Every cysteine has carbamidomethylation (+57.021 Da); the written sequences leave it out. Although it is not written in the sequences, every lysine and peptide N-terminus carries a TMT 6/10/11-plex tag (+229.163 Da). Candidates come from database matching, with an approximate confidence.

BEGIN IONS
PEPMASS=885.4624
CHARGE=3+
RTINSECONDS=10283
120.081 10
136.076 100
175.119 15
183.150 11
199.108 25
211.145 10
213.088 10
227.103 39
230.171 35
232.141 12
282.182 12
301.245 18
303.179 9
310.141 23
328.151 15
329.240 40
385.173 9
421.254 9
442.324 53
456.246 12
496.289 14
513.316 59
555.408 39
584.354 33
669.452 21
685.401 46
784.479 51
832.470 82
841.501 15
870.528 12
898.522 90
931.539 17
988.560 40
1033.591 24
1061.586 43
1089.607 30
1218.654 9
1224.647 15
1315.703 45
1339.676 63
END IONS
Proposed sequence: VLLNDGGYYDPETGVFTAPLAGR
Conf.: very strong
Modifications: only the fixed ones | Formula: C118[13C]4H185N28[15N]O37 | Theoretical neutral mass: 2653.3591 Da | Cleavages seen: 21 of 22 | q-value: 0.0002 | Organism: Homo sapiens | Measured neutral mass: 2653.365 Da
Fragment assignments:
120.081	Imm-F
136.076	Imm-Y
175.119	y1
183.150	int PL-CO
199.108	int PE-CO
211.145	int PL
213.088	int DP
227.103	int PE
230.171	cleaved tag
232.141	y2
282.182	int APL
301.245	a1
303.179	y3
310.141	int PET-H2O
328.151	int PET
329.240	b1
385.173	int PETG
442.324	b2
456.246	int LLND
496.289	y5-NH3
513.316	y5
555.408	b3
584.354	y6
669.452	b4
685.401	y7
784.479	b5
832.470	y8
841.501	b6
870.528	a7
898.522	b7
931.539	y9
988.560	y10
1033.591	a8
1061.586	b8
1089.607	y11
1218.654	y12
1224.647	b9
1315.703	y13
1339.676	b10

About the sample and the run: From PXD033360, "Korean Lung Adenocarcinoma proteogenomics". Sample source (organism): Homo sapiens. Recorded for this sample: material: lung tissue; clinical group: never-smoker lung adenocarcinoma without EGFR or ALK alteration; extract: tryptic peptides, high-pH reversed-phase fraction, global proteome; fraction: 21. The peptides result from digestion with trypsin. Which instrument and fragmentation? Q Exactive and HCD.